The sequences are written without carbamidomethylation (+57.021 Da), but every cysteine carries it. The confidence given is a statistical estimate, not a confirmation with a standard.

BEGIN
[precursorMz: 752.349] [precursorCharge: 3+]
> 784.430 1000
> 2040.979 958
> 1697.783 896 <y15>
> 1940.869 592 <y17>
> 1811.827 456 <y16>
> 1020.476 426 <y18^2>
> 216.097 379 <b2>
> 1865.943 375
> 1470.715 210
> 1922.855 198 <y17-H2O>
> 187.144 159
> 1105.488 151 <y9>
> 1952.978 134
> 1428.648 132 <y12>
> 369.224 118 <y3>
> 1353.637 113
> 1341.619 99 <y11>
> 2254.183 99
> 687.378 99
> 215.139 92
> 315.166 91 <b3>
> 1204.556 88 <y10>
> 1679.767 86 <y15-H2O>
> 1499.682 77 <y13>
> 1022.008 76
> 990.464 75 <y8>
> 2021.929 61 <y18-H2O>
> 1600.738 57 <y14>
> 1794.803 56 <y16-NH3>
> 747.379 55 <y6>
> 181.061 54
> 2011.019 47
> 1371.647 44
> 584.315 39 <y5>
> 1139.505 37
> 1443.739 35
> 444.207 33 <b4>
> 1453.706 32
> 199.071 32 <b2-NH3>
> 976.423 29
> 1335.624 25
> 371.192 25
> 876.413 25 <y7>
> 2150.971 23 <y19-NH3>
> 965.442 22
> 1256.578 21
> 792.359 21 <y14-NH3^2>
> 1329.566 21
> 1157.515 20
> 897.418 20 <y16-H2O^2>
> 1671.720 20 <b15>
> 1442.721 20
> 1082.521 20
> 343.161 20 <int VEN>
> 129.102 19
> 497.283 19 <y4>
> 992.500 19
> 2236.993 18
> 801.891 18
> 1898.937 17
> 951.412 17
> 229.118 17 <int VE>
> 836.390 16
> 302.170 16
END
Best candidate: SQVENPTASHVDNEYSQPPR
Probability correct: 0.99
Modifications: none
Chemical formula: C94H143N29O36
Calculated mass: 2254.0251 Da
Matched intensity: 53%
Backbone bonds with an ion: 16 of 19
Stretches of unproven order: S1-Q2, P18-R20

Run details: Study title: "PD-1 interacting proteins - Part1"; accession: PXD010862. The sample was sourced from Mus musculus. Protein digestion was performed with trypsin. The instrument used was Orbitrap Fusion Lumos. Peaks come from MaxQuant's processed lists, in which most multiply charged fragments are given as 1+.